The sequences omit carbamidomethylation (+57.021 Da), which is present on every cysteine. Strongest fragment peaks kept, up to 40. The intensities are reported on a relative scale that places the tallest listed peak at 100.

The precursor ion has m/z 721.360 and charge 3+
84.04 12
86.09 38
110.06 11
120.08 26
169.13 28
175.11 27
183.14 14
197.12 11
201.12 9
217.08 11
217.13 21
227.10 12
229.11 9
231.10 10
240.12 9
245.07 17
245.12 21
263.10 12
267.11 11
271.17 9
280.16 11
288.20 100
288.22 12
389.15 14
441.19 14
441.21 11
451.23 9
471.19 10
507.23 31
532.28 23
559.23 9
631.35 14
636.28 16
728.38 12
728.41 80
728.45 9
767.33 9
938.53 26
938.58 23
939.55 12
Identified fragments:
y2: 288.20
y4: 532.28
y5: 631.35
y6: 728.38
y8: 938.53
b2: 201.12
y2-17: 271.17
b3-18: 280.16
internal EMGA: 389.15
Call: LSPFFDEMGAEPLPVEDIR (confidence 90%)
Modifications: none; Elemental formula: C98H148N22O31S; Theoretical neutral mass: 2161.0402 Da; Explained intensity: 29%; Bond coverage: 6 of 18; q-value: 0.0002; Residues whose order the peaks leave open: L1-S2, P3-E11, P12-L13, E16-D17, I18-R19

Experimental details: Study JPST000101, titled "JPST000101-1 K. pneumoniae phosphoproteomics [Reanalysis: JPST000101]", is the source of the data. The sample is from Klebsiella pneumoniae. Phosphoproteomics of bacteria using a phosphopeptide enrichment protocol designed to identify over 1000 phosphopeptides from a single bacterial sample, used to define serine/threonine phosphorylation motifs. Sample conditions: extract: phosphopeptide enrichment. The proteins had been digested by trypsin. Measurements were performed with TripleTOF 5600 as the instrument.